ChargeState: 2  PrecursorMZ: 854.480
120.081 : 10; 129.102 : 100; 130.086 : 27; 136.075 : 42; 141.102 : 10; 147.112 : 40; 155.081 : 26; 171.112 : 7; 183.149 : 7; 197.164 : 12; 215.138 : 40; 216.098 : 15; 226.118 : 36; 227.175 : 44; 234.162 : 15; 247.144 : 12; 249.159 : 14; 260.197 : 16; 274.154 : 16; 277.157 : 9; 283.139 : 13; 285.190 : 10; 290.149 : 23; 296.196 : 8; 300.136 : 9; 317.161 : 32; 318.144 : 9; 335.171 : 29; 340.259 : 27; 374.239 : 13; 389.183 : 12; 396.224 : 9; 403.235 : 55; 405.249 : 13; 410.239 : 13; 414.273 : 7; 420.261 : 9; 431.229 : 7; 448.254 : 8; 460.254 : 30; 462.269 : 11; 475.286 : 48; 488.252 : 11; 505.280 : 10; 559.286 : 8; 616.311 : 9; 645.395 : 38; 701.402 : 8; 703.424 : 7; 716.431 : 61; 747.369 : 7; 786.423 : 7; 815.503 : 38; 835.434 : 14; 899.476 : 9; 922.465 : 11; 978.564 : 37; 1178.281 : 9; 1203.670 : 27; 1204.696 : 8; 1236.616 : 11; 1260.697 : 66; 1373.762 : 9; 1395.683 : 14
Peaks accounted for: y1-18 at 129.102; y12 at 1260.697; y7 at 716.431; y4 at 475.286; imm(Y) at 136.075; int(IT) at 215.138; y1 at 147.112; y6 at 645.395; y8 at 815.503; y9 at 978.564; int(PQ) at 226.118; b2-18 at 317.161; b2 at 335.171; y11 at 1203.670; y1-17 at 130.086; int(GP) at 155.081; y2 at 260.197; int(TN) at 216.098; int(YL-28) at 249.159; y3 at 374.239; int(GPQ) at 283.139; int(PQY) at 389.183; b4-17 at 488.252; b4 at 505.280; y13 at 1373.762; int(PQYVAG) at 616.311; b2-17 at 318.144; a3 at 420.261; int(YL) at 277.157; int(LGPQ) at 396.224; b3 at 448.254; int(PQYVA) at 559.286; b3-17 at 431.229; int(LG) at 171.112
Call: (+43.01)-KYLGPQYVAGITNLK
Match confidence: 90%
Could also be: none close
Molecular formula: C79H126N20O22
Calculated monoisotopic mass: 1706.9356 Da
Intensity explained: 67%
Protein match: Lactotransferrin (LTF, P02788)
Organism: Homo sapiens
Measured neutral mass: 1706.945 Da

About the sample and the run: In terms of species, the sample is from Homo sapiens. Sample details: material: lung tissue; clinical group: lung squamous cell carcinoma tumor; method: label-free LC-MS/MS, Q Exactive, basic reversed-phase fractionation; fraction: bRPLC fraction 01. Fragmentation method: HCD.